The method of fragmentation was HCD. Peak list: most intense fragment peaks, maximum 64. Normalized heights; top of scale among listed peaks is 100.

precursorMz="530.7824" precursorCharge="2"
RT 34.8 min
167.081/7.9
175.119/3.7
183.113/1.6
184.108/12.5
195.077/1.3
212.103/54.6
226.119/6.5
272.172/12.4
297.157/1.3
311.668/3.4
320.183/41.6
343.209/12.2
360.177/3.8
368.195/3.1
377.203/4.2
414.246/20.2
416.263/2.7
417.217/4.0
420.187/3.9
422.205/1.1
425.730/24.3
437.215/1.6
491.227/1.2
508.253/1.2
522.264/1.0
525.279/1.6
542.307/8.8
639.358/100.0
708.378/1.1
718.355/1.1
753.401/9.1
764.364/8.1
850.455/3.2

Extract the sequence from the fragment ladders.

From precursor m/z 530.7824 and charge 2+, the neutral mass comes to 1059.550 Da.

With water plus a proton (19.018) as the starting point, the y ladder from the C-terminus reads:
y1 175.119: +156.101 = R
y2 272.172: +97.053 = P
y3 343.209: +71.037 = A
y4 414.246: +71.037 = A
y5 542.307: +128.061 = Q
y6 639.358: +97.051 = P
y7 753.401: +114.043 = N
y8 850.455: +97.054 = P
Going from the last y ion to the whole peptide (MH+): 210.10 = an unread stretch

b series read N-terminus first; origin at a proton (1.007):
b 422.205: +421.198 = an unread stretch
b 718.355: +296.150 = an unread stretch
From the end of the b ladder to the whole peptide (MH+, less water): 324.19 = an unread stretch

These singly charged ions give only part of the sequence: <210.10>PNPQAAPR.

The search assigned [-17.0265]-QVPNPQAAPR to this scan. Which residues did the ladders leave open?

210.10 Da is [-17.0265]-QV, whose residues add up to 210.100.
The whole peptide comes to 1059.546 Da, against 1059.550 measured.

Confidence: 99%
Marked peaks: {"y1+ +R": 175.119, "y2+ +P": 272.172, "y3+ +A": 343.209, "y4+ +A": 414.246, "y5+ +Q": 542.307, "y6+ +P": 639.358, "y6++": 320.183, "y7+ +N": 753.401, "y7++": 377.203, "y8+ +P": 850.455, "y8++": 425.730, "b4+": 422.205, "b7+ +PQA": 718.355, "y5-NH3+": 525.279, "y6-NH3++": 311.668, "y8-NH3++": 417.217, "a2+": 183.113, "precursor-NH3++": 522.264, "int PN-CO": 184.108, "int PN": 212.103, "int PQ": 226.119, "int PQA": 297.157, "int PQAA": 368.195, "int PNPQ": 437.215, "int PNPQA": 508.253}